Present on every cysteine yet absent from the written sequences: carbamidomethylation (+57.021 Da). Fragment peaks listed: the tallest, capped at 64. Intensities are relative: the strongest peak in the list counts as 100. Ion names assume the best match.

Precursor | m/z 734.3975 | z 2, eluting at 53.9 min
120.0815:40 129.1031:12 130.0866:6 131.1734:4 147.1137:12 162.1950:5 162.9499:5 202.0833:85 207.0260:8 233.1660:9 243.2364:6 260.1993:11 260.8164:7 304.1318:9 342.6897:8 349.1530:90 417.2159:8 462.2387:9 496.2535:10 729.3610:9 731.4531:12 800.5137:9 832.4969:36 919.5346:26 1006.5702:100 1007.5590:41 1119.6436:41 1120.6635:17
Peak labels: 120.0815: Imm-F, 129.1031: y1-H2O, 130.0866: y1-NH3, 147.1137: y1, 202.0833: b2, 260.1993: y2, 349.1530: b3, 462.2387: b4, 731.4531: y7, 832.4969: y8, 919.5346: y9, 1006.5702: y10, 1119.6436: y11
Ranked matches:
1. SNFISSTGLMAVLK	high
PTMs: none; Elemental formula: C65H110N16O20S; Error: +0.1 ppm; Intensity explained: 75%; Cleavages seen: 8 of 13; From protein: Tropomodulin-4 (TMOD4, Q9NZQ9); Protein's organism: Homo sapiens; Order taken from the database: S1-N2, G8-V12

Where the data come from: organism=Homo sapiens. Which fragmentation method? HCD.